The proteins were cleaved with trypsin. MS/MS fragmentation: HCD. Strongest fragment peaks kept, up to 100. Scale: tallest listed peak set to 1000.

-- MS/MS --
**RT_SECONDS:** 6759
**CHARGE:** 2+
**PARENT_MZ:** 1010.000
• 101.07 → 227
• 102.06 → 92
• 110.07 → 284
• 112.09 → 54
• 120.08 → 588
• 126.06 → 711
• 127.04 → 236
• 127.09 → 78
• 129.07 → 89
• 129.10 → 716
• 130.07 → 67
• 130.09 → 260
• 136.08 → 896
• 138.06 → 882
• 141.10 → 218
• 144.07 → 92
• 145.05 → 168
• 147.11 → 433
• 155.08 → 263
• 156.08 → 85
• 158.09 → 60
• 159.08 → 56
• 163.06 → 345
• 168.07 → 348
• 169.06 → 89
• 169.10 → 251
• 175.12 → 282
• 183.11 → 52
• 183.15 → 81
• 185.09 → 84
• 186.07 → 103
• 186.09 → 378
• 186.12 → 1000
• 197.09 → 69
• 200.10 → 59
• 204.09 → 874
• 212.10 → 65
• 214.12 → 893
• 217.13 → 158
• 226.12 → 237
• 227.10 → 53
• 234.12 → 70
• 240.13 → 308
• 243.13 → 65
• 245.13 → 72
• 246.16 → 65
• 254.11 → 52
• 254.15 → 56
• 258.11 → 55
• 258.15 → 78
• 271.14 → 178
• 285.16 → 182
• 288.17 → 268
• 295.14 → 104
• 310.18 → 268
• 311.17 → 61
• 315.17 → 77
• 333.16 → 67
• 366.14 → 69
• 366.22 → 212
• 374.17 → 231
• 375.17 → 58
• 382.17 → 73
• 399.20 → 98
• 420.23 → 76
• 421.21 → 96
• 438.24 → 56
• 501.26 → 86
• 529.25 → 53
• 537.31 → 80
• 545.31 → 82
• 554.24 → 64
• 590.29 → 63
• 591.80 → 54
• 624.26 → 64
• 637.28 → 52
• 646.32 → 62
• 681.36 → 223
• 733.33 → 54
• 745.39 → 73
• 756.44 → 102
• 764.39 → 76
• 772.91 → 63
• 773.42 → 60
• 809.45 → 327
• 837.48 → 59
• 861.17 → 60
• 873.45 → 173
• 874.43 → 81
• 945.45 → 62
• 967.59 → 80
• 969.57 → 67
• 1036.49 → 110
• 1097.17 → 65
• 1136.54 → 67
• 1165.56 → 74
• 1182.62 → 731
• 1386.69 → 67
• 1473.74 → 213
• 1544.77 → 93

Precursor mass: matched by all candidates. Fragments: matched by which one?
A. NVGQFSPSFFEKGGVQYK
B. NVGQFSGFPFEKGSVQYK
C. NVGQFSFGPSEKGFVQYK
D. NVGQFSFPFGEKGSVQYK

Select B (NVGQFSGFPFEKGSVQYK). How many b and y ions does each candidate match? 9 for A, 13 for B, 11 for C and 11 for D.

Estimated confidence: high, 99%
Labelled peaks: 101.07 is Imm-Q | 102.06 is Imm-E | 120.08 is Imm-F | 129.10 is y1-18 | 130.09 is y1-17 | 136.08 is Imm-Y | 147.11 is y1 | 186.12 is a2 | 197.09 is b2-17 | 214.12 is b2 | 254.11 is b3-17 | 271.14 is b3 | 285.16 is internal VGQ | 310.18 is y2 | 315.17 is internal EKG | 333.16 is internal GQF | 374.17 is internal PFE | 382.17 is b4-17 | 399.20 is b4 | 420.23 is y3-18 | 421.21 is y3-17 | 438.24 is y3 | 529.25 is b5-17 | 537.31 is y4 | 591.80 is y10^2 | 646.32 is internal PFEKGS | 681.36 is y6 | 809.45 is y7 | 1182.62 is y10 | 1386.69 is y12 | 1473.74 is y13